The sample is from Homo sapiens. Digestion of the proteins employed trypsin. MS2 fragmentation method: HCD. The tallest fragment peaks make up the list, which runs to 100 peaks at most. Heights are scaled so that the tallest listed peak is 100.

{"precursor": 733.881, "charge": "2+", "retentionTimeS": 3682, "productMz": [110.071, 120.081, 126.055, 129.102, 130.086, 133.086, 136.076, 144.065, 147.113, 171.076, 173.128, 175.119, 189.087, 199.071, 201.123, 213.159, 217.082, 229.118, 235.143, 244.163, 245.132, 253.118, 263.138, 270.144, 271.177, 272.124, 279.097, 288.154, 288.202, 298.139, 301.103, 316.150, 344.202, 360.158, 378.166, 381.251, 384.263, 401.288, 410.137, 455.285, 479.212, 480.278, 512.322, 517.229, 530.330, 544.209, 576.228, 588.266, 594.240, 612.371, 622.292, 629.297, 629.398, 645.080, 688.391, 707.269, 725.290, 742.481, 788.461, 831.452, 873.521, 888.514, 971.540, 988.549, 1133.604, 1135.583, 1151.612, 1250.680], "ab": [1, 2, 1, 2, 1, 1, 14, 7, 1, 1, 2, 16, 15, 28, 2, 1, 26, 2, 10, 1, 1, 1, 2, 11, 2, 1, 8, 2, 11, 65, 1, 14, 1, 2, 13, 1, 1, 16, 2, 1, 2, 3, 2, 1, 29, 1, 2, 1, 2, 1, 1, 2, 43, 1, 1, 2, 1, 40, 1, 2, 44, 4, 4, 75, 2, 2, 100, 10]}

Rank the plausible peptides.
DTVYDMLVEILR
Match probability: 99%

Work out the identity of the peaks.
y1 at 175.119, y2 at 288.202, y3 at 401.288, y4 at 530.330, y5 at 629.398, y6 at 742.481, y7 at 873.521, y8 at 988.549, y9 at 1151.612, y10 at 1250.680, b2 at 217.082, b3 at 316.150, b4 at 479.212, b5 at 594.240, y2-NH3 at 271.177, y3-NH3 at 384.263, y4-H2O at 512.322, y5-NH3 at 612.371, y9-H2O at 1133.604, b2-H2O at 199.071, b3-H2O at 298.139, b5-H2O at 576.228, b6-H2O at 707.269, a2 at 189.087, a3 at 288.154, internal-TV-CO at 173.128, internal-TV at 201.123, internal-LV at 213.159, internal-VE at 229.118, internal-VY-CO at 235.143, internal-ML at 245.132, internal-VY at 263.138, internal-YD at 279.097, internal-MLV at 344.202, internal-DML at 360.158, internal-VYD at 378.166, internal-YDM at 410.137, internal-LVEI at 455.285, Y immonium at 136.076

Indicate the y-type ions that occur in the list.
y1, y2, y3, y4, y5, y6, y7, y8, y9 and y10.

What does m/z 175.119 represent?
m/z: 175.119 | Ion: y1 | Description: the last residue (R), charge 1+